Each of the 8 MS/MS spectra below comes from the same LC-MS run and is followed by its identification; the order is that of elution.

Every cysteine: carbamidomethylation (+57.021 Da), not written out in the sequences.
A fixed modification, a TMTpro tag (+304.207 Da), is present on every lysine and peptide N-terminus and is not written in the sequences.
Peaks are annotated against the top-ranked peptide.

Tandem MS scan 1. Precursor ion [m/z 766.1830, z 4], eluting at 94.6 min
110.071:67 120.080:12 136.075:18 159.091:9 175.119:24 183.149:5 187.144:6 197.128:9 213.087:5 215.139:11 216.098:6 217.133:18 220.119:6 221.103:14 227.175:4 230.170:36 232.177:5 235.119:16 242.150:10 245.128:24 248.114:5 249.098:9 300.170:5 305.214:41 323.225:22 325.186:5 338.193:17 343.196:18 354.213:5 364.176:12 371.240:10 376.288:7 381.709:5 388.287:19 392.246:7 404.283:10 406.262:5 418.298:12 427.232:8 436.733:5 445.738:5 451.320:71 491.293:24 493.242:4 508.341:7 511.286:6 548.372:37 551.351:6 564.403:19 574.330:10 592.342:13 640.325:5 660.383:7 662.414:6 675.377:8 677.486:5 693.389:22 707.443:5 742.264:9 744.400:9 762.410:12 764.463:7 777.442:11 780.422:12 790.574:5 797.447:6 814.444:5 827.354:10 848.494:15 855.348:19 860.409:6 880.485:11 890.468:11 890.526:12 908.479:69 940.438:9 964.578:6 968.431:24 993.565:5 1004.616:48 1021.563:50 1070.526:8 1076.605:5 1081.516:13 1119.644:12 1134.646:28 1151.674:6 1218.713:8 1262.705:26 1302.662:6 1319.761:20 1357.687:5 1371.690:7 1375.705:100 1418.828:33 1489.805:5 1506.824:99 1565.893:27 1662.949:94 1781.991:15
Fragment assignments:
110.071,Imm-H
120.080,Imm-F
159.091,Imm-W
175.119,y(1)+
197.128,int. PV
216.098,int. SQ
217.133,int. PF-CO
227.175,int. LL
235.119,int. HP
242.150,int. QL
245.128,int. PF
305.214,intact tag
354.213,y(3)-NH3+
371.240,y(3)+
491.293,b(1)+
574.330,b(2)-H2O+
592.342,b(2)+
660.383,y(9)++
675.377,b(3)-H2O+
693.389,b(3)+
762.410,b(4)-H2O+
780.422,b(4)+
880.485,a(5)+
890.468,b(5)-H2O+
908.479,b(5)+
993.565,a(6)+
1004.616,y(6)+
1021.563,b(6)+
1119.644,y(7)+
1134.646,b(7)+
1218.713,y(8)+
1262.705,b(8)+
1319.761,y(9)+
1418.828,y(10)+
1565.893,y(11)+
1662.949,y(12)+
1781.991,y(13)-H2O+
Top hit: WTTSQLLQHPFVTVDSNKPVR, confident
Chemical formula: C127[13C]14H223N33[15N]4O38
Precursor error: +0.8 ppm
Bond coverage: 17 of 20
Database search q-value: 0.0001
Source protein: STE20-like serine/threonine-protein kinase (Slk, O54988)
Position in protein: 281-301
Measured neutral mass: 3060.703 Da

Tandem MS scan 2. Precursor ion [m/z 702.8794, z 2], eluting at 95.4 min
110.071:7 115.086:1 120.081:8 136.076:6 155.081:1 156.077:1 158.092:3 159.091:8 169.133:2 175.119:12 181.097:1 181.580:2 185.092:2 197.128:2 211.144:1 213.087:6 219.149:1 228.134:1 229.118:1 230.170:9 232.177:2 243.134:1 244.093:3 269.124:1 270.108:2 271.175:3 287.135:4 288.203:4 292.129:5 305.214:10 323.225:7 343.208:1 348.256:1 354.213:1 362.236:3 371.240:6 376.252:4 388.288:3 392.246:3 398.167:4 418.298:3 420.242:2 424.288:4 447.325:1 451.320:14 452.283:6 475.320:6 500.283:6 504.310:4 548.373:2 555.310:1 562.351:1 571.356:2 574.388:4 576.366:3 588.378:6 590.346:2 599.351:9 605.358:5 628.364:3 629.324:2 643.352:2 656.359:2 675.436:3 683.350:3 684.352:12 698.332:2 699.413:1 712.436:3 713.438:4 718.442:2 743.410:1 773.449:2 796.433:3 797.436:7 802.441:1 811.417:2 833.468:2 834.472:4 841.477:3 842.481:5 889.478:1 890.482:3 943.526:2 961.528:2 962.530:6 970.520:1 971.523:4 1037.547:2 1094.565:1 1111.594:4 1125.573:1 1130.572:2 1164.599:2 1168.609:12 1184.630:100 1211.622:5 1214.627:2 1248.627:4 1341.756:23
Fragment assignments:
120.081,Imm-F
158.092,y(1)-NH3+
175.119,y(1)+
271.175,y(2)-NH3+
288.203,y(2)+
305.214,intact tag
371.240,y(3)-CH4SO+
424.288,a(1)+
452.283,b(1)+
500.283,y(4)-CH4SO+
571.356,a(2)+
599.351,b(2)+
629.324,y(5)-CH4SO+
712.436,b(3)+
841.477,b(4)+
889.478,y(7)-CH4SO+
970.520,b(5)+
Top hit: FFIEEM(+15.99)IR, fairly confident
Chemical formula: C59[13C]7H102N12[15N]2O17S
Precursor error: -0.1 ppm
Bond coverage: 7 of 7
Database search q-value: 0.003
Source protein: UDP-glucose 4-epimerase (Gale, Q8R059)
Position in protein: 161-168
Measured neutral mass: 1403.744 Da
Probably mixed in: AQTLDQWLEQHK, 3+, precursor 702.39. Ions: y(1)+ 451.320, b(2)+ 504.310, y(2)+ 588.378, b(3)+ 605.358, b(4)+ 718.442, b(5)+ 833.468, b(6)+ 961.528

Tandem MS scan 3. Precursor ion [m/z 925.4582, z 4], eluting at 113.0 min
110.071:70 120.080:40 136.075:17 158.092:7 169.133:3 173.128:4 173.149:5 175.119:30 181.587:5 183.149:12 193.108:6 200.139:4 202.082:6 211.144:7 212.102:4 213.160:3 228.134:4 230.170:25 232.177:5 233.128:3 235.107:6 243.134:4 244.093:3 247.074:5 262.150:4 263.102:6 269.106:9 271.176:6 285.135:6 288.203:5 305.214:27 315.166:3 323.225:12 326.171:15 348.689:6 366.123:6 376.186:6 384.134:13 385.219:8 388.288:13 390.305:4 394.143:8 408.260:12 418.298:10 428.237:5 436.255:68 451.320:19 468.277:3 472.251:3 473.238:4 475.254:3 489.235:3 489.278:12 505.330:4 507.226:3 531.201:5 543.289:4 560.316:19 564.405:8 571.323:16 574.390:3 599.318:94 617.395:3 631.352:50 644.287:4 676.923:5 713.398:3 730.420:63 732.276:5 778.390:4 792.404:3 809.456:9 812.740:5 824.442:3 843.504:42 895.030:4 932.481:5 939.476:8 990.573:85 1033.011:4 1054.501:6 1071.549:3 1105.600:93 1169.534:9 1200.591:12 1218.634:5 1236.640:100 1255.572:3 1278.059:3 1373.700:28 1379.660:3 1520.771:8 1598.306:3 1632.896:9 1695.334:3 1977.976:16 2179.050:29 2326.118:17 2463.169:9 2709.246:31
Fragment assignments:
110.071,Imm-H
120.080,Imm-F
136.075,Imm-Y
158.092,y(1)-NH3+
175.119,y(1)+
183.149,int. PI-CO
200.139,int. NL-CO
202.082,int. SN
211.144,int. PI
213.160,int. IV
228.134,int. NL
235.107,int. DF-CO
247.074,int. MD
263.102,int. DF
269.106,int. HM
271.176,y(2)-NH3+
285.135,int. FH
288.203,y(2)+
305.214,intact tag
315.166,int. SNL
326.171,int. PID
376.186,int. IDF
384.134,int. HMD
385.219,y(3)-NH3+
394.143,int. MDF
408.260,a(1)+
436.255,b(1)+
472.251,y(4)-NH3+
473.238,int. PIDF
475.254,int. DFIV
489.235,int. YPID
489.278,y(4)+
507.226,int. MDFI
531.201,int. FHMD
543.289,y(5)-NH3+
560.316,y(5)+
571.323,a(2)+
599.318,b(2)+
631.352,y(6)+
713.398,y(7)-NH3+
730.420,y(7)+
778.390,int. KDDD
792.404,int. EKDD
809.456,b(4)+
824.442,int. DFEK
843.504,y(8)+
990.573,y(9)+
1033.011,b(12)++
1071.549,b(6)+
1105.600,y(10)+
1200.591,b(7)+
1218.634,y(11)-H2O+
1236.640,y(11)+
1373.700,y(12)+
1379.660,y(21)-NH3++
1520.771,y(13)+
1632.896,b(8)+
1977.976,b(11)+
2179.050,b(13)+
2326.118,b(14)+
2463.169,b(15)+
2709.246,b(17)+
Top hit: MYPIDFEKDDDSNFHMDFIVAASNLR, confident
Chemical formula: C153[13C]14H250N36[15N]4O50S2
Precursor error: -0.1 ppm
Bond coverage: 20 of 25
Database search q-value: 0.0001
Measured neutral mass: 3697.804 Da

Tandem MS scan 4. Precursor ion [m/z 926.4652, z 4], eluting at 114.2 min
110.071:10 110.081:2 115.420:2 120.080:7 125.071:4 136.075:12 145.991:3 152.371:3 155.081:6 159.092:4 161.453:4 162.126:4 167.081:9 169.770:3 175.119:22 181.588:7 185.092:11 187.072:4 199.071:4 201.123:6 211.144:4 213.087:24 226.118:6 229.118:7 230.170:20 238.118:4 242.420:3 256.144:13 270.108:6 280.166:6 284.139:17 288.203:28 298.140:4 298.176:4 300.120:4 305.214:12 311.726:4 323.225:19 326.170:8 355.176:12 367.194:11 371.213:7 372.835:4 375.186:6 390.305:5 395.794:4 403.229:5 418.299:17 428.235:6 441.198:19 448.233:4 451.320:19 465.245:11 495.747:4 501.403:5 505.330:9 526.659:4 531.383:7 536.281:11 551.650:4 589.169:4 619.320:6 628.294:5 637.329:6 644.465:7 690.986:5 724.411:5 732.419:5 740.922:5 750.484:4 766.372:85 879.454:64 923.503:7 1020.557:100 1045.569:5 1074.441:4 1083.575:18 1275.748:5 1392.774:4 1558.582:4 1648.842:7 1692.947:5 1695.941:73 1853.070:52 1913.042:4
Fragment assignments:
110.071,Imm-H
159.092,Imm-W
175.119,y(1)+
226.118,int. PGA
270.108,int. GPD
280.166,int. PSL-H2O
288.203,y(2)+
298.176,int. PSL
300.120,int. DPS
305.214,intact tag
326.170,int. PDL
355.176,int. PWA
403.229,y(3)+
441.198,int. PDLD
465.245,b(1)+
536.281,b(2)+
619.320,b(3)-H2O+
628.294,int. PSLSQD
637.329,b(3)+
724.411,y(6)+
766.372,b(4)+
879.454,b(5)+
923.503,y(9)+
1020.557,y(10)+
Top hit: CATELPWAPDLDLGPDPSLSQDPGAAALHDLR, fairly confident
Chemical formula: C156[13C]7H253N41[15N]2O53S
Precursor error: -0.1 ppm
Bond coverage: 11 of 31
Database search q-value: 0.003
Source protein: Prolyl 3-hydroxylase 1 (P3h1, Q3V1T4)
Position in protein: 80-111
Measured neutral mass: 3701.832 Da

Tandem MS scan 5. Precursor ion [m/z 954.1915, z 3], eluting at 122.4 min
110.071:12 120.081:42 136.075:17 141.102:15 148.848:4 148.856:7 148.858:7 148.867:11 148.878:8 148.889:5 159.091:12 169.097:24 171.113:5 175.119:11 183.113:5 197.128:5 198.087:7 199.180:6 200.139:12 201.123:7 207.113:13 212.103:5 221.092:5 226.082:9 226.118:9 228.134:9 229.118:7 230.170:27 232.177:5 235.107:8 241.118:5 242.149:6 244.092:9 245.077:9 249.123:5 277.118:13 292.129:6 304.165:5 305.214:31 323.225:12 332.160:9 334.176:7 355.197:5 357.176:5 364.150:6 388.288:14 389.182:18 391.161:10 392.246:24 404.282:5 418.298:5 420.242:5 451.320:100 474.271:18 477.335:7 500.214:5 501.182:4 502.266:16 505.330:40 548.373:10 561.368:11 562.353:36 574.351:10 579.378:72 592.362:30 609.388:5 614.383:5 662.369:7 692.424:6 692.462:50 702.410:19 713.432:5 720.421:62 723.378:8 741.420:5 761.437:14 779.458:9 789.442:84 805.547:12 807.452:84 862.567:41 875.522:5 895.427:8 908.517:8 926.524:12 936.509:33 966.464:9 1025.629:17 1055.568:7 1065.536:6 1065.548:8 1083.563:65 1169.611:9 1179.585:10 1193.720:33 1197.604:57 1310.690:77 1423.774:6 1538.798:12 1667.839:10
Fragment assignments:
120.081,Imm-F
136.075,Imm-Y
141.102,int. PA-CO
169.097,int. PA
171.113,int. GL
183.113,int. LS-H2O
200.139,int. NL-CO
201.123,int. LS
207.113,int. SF-CO
221.092,int. YG
226.082,int. EN-H2O
228.134,int. NL
229.118,int. LD
235.107,int. SF
242.149,int. IQ
244.092,int. EN
245.077,int. DE
249.123,int. FE-CO
277.118,int. FE
292.129,int. AYG
305.214,intact tag
332.160,int. PAY
334.176,int. YGL
357.176,int. ENL
364.150,int. SFE
389.182,int. PAYG
391.161,int. FEN
392.246,b(1)+
451.320,y(1)+
477.335,a(2)+
502.266,int. PAYGL
505.330,b(2)+
561.368,y(2)-H2O+
562.353,y(2)-NH3+
574.351,b(3)-H2O+
579.378,y(2)+
592.362,b(3)+
692.424,a(4)+
692.462,y(3)+
702.410,b(4)-H2O+
720.421,b(4)+
779.458,a(5)+
789.442,b(5)-H2O+
805.547,y(4)+
807.452,b(5)+
862.567,y(5)+
936.509,b(6)-H2O+
1025.629,y(6)+
1055.568,a(7)+
1065.548,b(7)-H2O+
1083.563,b(7)+
1169.611,y(18)-H2O++
1179.585,b(8)-H2O+
1193.720,y(8)+
1197.604,b(8)+
1310.690,b(9)+
1423.774,b(10)+
1538.798,b(11)+
1667.839,b(12)+
Top hit: SLSQSFENLLDEPAYGLIQK, confident
Chemical formula: C117[13C]14H208N26[15N]4O40
Precursor error: +0.4 ppm
Bond coverage: 17 of 19
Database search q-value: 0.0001
Source protein: TBC1 domain family member 15 (Tbc1d15, Q9CXF4)
Position in protein: 201-220
Measured neutral mass: 2859.553 Da

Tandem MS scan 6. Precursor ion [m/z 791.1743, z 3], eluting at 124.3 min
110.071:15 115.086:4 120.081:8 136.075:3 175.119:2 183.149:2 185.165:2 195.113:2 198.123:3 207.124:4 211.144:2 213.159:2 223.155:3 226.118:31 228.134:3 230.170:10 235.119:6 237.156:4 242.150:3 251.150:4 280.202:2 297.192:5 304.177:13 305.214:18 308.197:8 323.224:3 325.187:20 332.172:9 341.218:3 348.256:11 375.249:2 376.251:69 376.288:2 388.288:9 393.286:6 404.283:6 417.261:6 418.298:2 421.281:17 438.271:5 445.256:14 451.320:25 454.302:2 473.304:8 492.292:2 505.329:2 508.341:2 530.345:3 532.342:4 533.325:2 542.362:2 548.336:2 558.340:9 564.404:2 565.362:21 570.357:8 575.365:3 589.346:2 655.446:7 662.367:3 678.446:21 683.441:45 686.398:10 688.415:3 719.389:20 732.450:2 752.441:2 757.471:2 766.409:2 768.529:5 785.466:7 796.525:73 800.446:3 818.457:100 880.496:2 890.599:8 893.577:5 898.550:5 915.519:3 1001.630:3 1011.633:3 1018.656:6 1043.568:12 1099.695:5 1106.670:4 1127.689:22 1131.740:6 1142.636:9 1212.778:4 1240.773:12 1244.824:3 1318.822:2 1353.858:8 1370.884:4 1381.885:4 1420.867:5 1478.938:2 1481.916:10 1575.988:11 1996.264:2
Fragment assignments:
110.071,Imm-H
183.149,int. PI-CO
185.165,int. VI-CO
195.113,int. PP
207.124,int. PH-CO
211.144,int. PI
213.159,int. VI
223.155,int. HL-CO
228.134,int. QV
235.119,int. PH
242.150,int. LQ
251.150,int. HL
305.214,intact tag
308.197,int. PPI
332.172,int. PPH
341.218,int. LQV
348.256,a(1)+
376.251,b(1)+
421.281,int. PPIL
445.256,int. LPPH
451.320,y(1)+
454.302,int. LLQV
473.304,b(2)+
492.292,int. HLLQ
542.362,a(3)+
548.336,y(2)-NH3+
558.340,int. PPHLL
565.362,y(2)+
570.357,b(3)+
589.346,int. PHLLQ
655.446,a(4)+
678.446,y(3)+
683.441,b(4)+
686.398,int. PPHLLQ
688.415,int. PHLLQV
732.450,b(11)-H2O++
768.529,a(5)+
796.525,b(5)+
890.599,y(5)+
893.577,b(6)+
1001.630,y(6)-NH3+
1018.656,y(6)+
1099.695,a(8)+
1127.689,b(8)+
1131.740,y(7)+
1212.778,a(9)+
1240.773,b(9)+
1244.824,y(8)+
1353.858,b(10)+
1381.885,y(9)+
1478.938,y(10)+
1481.916,b(11)+
1575.988,y(11)+
1996.264,y(15)+
Top hit: APPILPPHLLQVILNK, confident
Chemical formula: C101[13C]14H193N23[15N]4O25
Precursor error: -0.1 ppm
Bond coverage: 14 of 15
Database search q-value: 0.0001
Source protein: 5'-AMP-activated protein kinase subunit beta-1 (Prkab1, Q9R078)
Position in protein: 202-217
Measured neutral mass: 2370.501 Da

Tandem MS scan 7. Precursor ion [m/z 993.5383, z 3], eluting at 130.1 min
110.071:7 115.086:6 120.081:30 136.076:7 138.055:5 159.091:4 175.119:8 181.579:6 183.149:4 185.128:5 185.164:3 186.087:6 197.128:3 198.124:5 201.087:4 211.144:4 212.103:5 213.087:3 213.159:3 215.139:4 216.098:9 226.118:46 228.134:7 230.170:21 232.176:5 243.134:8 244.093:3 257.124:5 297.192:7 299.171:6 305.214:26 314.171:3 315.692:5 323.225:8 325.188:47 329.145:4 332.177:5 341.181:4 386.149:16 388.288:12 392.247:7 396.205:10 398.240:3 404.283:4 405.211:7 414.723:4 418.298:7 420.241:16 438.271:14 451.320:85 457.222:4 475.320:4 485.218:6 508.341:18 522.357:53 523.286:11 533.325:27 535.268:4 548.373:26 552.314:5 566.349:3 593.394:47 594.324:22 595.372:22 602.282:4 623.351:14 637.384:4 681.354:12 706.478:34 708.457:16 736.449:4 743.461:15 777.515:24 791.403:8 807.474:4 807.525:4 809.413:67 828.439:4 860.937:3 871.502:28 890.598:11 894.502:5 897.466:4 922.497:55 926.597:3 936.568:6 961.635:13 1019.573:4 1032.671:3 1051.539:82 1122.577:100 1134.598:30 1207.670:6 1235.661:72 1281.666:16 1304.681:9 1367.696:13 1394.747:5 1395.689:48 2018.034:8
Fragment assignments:
120.081,Imm-F
305.214,intact tag
392.247,a(1)+
420.241,b(1)+
451.320,y(1)+
508.341,y(2)+
533.325,b(2)+
595.372,y(3)+
708.457,y(4)+
743.461,b(4)+
807.525,y(5)+
936.568,y(6)+
1019.573,b(6)+
1134.598,b(7)+
1281.666,b(8)+
1394.747,b(9)+
Top hit: DLPLEFDFLFSQSQAEVISGK, confident
Chemical formula: C125[13C]14H214N26[15N]4O41
Precursor error: -0.1 ppm
Bond coverage: 13 of 20
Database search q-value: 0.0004
Source protein: Ectonucleoside triphosphate diphosphohydrolase 7 (Entpd7, Q3TCT4)
Position in protein: 195-215
Measured neutral mass: 2977.593 Da

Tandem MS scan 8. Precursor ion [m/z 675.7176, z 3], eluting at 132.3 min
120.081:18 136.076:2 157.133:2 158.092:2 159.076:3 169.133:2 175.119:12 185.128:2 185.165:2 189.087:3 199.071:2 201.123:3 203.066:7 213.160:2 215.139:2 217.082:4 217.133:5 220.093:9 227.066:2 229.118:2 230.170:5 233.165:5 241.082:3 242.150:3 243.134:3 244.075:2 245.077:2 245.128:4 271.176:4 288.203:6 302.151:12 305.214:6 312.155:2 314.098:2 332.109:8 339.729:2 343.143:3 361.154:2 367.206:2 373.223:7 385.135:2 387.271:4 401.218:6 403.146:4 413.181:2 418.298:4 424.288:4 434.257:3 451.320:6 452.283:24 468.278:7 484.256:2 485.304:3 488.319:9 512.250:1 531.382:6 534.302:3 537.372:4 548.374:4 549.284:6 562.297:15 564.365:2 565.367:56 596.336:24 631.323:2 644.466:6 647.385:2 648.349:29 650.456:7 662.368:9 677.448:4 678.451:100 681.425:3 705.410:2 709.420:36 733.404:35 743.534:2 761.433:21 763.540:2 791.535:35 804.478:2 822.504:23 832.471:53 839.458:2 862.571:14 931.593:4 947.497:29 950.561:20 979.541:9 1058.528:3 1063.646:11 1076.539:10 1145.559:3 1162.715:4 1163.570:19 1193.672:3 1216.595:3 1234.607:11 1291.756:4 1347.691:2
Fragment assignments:
120.081,Imm-F
157.133,int. LA-CO
158.092,y(1)-NH3+
159.076,int. AS
175.119,y(1)+
185.128,int. LA
185.165,int. VL-CO
189.087,int. SE-CO
199.071,int. SE-H2O
201.123,int. TV
213.160,int. VL
217.082,int. SE
227.066,int. ED-H2O
245.077,int. ED
271.176,y(2)-NH3+
288.203,y(2)+
305.214,intact tag
314.098,int. SED-H2O
332.109,int. SED
343.143,int. CTV-H2O
361.154,int. CTV
387.271,y(3)+
403.146,int. ASED
424.288,a(1)+
452.283,b(1)+
488.319,y(4)+
537.372,a(2)+
565.367,b(2)+
631.323,y(5)-NH3+
648.349,y(5)+
650.456,a(3)+
678.451,b(3)+
761.433,y(6)+
763.540,a(4)+
791.535,b(4)+
832.471,y(7)+
862.571,b(5)+
931.593,b(6)-H2O+
947.497,y(8)+
1058.528,y(9)-H2O+
1076.539,y(9)+
1145.559,y(10)-H2O+
1163.570,y(10)+
1193.672,b(8)+
1216.595,y(11)-H2O+
1234.607,y(11)+
1347.691,y(12)+
Top hit: FLLLASEDALCTVLR, confident
Chemical formula: C85[13C]7H154N20[15N]2O26S
Precursor error: +0.4 ppm
Bond coverage: 14 of 14
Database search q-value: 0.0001
Source protein: Stalled ribosome sensor GCN1 (Gcn1, E9PVA8)
Position in protein: 530-544
Measured neutral mass: 2024.131 Da

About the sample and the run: This sample is of Mus musculus origin. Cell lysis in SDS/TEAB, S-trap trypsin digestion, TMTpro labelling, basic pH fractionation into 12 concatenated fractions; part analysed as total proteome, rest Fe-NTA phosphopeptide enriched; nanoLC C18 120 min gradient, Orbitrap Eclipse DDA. Experimental condition: material: chondrocytes; extract: total protein (unenriched); fraction: 08. Peptides were generated by digestion with trypsin.